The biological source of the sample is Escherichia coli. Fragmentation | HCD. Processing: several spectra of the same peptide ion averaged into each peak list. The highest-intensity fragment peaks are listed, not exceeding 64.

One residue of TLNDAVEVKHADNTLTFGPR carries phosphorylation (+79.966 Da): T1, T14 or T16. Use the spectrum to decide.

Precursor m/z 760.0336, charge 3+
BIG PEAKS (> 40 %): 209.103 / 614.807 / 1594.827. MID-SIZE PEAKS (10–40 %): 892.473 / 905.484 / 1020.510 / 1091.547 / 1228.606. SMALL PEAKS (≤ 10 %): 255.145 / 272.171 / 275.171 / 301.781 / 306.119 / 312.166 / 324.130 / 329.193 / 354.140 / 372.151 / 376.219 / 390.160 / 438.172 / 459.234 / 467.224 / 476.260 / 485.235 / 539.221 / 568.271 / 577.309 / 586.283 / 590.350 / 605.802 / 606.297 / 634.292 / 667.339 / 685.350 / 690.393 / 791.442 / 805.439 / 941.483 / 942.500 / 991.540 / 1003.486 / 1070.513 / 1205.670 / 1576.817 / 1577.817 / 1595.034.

The residue carrying it is T1: T[Phospho]LNDAVEVKHADNTLTFGPR. The ions y(11)++ at 614.807, y(9) at 1020.510 and y(11) at 1228.606 fit T1 and not T14. It is T1, and not T16, that fits y(11)++ at 614.807, y(9) at 1020.510 and y(11) at 1228.606.

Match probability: 0.99
Marked peaks: 209.103 = int. HA; 255.145 = y(2)-NH3; 272.171 = y(2); 312.166 = y(3)-NH3; 324.130 = int. HAD; 329.193 = y(3); 438.172 = int. HADN; 459.234 = y(4)-NH3; 476.260 = y(4); 577.309 = y(5); 605.802 = y(11)-H2O++; 606.297 = y(11)-NH3++; 614.807 = y(11)++; 690.393 = y(6); 791.442 = y(7); 905.484 = y(8); 1003.486 = y(9)-NH3; 1020.510 = y(9); 1091.547 = y(10); 1228.606 = y(11)